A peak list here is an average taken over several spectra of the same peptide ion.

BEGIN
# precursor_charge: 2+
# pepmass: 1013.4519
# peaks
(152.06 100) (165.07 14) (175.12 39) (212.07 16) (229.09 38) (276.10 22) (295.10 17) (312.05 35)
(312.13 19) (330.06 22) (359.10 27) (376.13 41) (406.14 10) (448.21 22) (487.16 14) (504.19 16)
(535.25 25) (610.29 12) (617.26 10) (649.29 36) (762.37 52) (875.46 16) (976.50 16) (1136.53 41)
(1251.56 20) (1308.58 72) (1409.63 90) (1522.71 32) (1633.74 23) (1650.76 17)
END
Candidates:
#1 NNM[Oxidation]QLTGDC[Carbamidomethyl]TILNSSGER [almost certain]
Mods: oxidation on M3 and carbamidomethylation on C9 | Elemental formula: C78H132N26O33S2 | Explained intensity: 77% | Bond coverage: 14 of 17
Identified fragments: 175.12 y1; 448.21 y4; 535.25 y5; 649.29 y6; 762.37 y7; 875.46 y8; 976.50 y9; 1136.53 y10; 1251.56 y11; 1308.58 y12; 1409.63 y13; 1522.71 y14; 1650.76 y15; 229.09 b2; 376.13 b3; 504.19 b4; 617.26 b5; 1633.74 y15-NH3; 212.07 b2-NH3; 312.13 b3-CH4SO; 359.10 b3-NH3; 487.16 b4-NH3; 276.10 internal M[Oxidation]Q

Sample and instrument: Biological source: Escherichia coli. MS/MS fragmentation: HCD.